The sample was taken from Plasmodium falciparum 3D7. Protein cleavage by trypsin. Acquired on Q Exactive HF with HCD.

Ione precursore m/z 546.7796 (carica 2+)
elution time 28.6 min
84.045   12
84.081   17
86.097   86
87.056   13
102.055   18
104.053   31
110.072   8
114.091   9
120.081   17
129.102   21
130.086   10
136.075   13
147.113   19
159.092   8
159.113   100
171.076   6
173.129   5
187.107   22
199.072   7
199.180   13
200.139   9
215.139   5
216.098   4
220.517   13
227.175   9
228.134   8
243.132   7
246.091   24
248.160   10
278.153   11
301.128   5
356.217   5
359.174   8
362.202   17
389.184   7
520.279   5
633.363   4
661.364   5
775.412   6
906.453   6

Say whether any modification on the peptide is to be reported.
No, there is none to report.

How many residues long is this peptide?
Peptide length = 9 residues.

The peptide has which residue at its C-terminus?
K, that is, lysine.

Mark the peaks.
84.081 is immonium K-NH3 | 86.097 is immonium L/I | 87.056 is immonium N | 104.053 is immonium M | 129.102 is y1-H2O | 130.086 is y1-NH3 | 147.113 is y1 | 159.092 is immonium W | 159.113 is a2 | 187.107 is b2 | 200.139 is internal NI-CO | 216.098 is internal NT | 228.134 is internal NI | 246.091 is internal MN | 248.160 is y2 | 301.128 is internal WN | 359.174 is internal MNI | 362.202 is y3 | 661.364 is y5 | 775.412 is y6 | 906.453 is y7

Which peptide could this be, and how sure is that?
SVMNIWNTK [99%]

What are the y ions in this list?
y1, y2, y3, y5, y6 and y7.

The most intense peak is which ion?
The peak at m/z 159.113 is the ion a2, which here means the first 2 residues (SV), charge 1+, minus CO.